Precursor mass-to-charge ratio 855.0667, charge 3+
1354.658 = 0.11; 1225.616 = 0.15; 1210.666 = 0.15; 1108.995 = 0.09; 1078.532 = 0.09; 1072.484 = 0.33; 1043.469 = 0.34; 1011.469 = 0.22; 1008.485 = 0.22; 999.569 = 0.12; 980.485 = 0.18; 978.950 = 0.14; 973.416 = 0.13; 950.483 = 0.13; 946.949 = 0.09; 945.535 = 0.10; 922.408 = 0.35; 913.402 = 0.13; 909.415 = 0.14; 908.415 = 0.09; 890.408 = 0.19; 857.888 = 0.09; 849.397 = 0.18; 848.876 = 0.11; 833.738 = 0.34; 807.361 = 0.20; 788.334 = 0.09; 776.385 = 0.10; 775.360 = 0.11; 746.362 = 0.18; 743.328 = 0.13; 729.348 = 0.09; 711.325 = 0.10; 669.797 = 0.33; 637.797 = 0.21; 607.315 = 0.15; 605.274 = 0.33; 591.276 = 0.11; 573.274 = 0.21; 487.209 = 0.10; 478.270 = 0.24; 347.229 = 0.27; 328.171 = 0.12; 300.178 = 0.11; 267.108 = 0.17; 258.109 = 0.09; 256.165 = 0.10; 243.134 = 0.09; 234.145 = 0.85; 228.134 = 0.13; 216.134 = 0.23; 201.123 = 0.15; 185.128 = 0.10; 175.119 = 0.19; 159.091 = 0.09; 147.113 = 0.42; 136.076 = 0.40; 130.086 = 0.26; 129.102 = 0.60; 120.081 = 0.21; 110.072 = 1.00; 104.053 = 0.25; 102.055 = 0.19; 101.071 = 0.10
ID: RGNPM(ox)SEQGVHEFQTEIEMLSK (confidence 0.99)
PTMs: oxidation on M5; Share of listed intensity explained: 76%; Backbone bonds with an ion: 15 of 21; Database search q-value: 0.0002; Measured neutral mass: 2562.178 Da
Peak annotations:
y1	147.113
y2	234.145
y3	347.229
y4	478.270
y5	607.315
y8	950.483
y9	1078.532
y10	1225.616
y11	1354.658
y12 2+	746.362
b3	328.171
b7	788.334
b9	973.416
b9 2+	487.209
b10	1072.484
b11 2+	605.274
b12 2+	669.797
b13 2+	743.328
b14 2+	807.361
b15 2+	857.888
b16 2+	922.408
b17 2+	978.950
b18 2+	1043.469
b19 2+	1108.995
y1-H2O	129.102
y1-NH3	130.086
y2-H2O	216.134
b9-CH4SO	909.415
b10-CH4SO	1008.485
b15-H2O 2+	848.876
b16-H2O 2+	913.402
a3	300.178
precursor-CH4SO 3+	833.738
precursor-NH3 3+	849.397
LS internal	201.123
EI internal	243.134
EQ internal	258.109
HE internal	267.108
imm Q	101.071
imm E	102.055
imm M	104.053
imm H	110.072
imm F	120.081

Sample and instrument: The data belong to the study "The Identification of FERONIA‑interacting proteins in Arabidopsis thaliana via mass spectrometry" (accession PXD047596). Source species: Arabidopsis thaliana. Immunoprecipitated proteins on beads denatured in GdmCl, filter-aided trypsin digestion, C18 StageTip desalting; nanoLC C18 90 min gradient, Orbitrap data-dependent top-20 HCD MS/MS. The enzyme used for digestion was trypsin. The instrument in this experiment was Q Exactive HF-X; ions were fragmented by HCD.